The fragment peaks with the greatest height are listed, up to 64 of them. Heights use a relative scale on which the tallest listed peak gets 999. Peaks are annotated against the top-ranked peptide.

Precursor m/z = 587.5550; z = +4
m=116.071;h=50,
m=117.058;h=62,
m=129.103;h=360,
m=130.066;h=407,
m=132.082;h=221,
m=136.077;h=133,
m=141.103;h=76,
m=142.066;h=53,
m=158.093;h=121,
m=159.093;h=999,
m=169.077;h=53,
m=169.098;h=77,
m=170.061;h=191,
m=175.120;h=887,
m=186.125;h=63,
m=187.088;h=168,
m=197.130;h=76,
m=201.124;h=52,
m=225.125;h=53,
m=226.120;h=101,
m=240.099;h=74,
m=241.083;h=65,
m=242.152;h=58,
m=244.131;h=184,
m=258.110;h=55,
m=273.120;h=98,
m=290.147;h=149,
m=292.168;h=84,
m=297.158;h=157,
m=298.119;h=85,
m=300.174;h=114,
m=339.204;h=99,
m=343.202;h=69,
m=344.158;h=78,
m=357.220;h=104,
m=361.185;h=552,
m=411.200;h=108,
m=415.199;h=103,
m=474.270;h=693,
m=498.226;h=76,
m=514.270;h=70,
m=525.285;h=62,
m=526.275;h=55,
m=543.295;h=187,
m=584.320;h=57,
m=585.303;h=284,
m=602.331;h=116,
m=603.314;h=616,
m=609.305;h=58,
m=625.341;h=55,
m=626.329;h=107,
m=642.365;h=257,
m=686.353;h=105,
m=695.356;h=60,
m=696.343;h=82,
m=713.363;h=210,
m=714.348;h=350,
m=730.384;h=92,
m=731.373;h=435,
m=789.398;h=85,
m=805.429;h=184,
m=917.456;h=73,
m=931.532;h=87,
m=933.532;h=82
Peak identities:
ion	m/z
immonium Y	136.077
internal PA-CO	141.103
y1-NH3	158.093
immonium W	159.093
internal PA	169.098
y1	175.120
b2-H2O	226.120
b2	244.131
internal QQ[Deamidated]	258.110
y2-NH3	273.120
y2	290.147
internal YK	292.168
internal PAQ	297.158
internal LW	300.174
b3-H2O	339.204
y3-NH3	344.158
b3	357.220
y3	361.185
internal PAQN	411.200
internal DLW	415.199
y4	474.270
internal DLWV	514.270
b4-H2O	525.285
b4-NH3	526.275
b4	543.295
y5-H2O	585.303
y5	603.314
b5-NH3	625.341
b5	642.365
y6-H2O	713.363
y6-NH3	714.348
y6	731.373
b6	805.429
y7	917.456
b7	933.532
Possible sequences:
1. KDLWVYKPAQNSWQQ[Deamidated]LADR: medium, 65%
2. KDLWVYKPAQNSWQ[Deamidated]QLADR: very low, 30%
The doubt is over which residue is modified.
Protein: Kelch repeat and BTB domain-containing protein 7 (KBTBD7, Q8WVZ9) | Position in protein: 403-421 | Observed mass: 2346.191 Da

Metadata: The sample comes from Homo sapiens. The protease used was trypsin. Fragmentation used: HCD.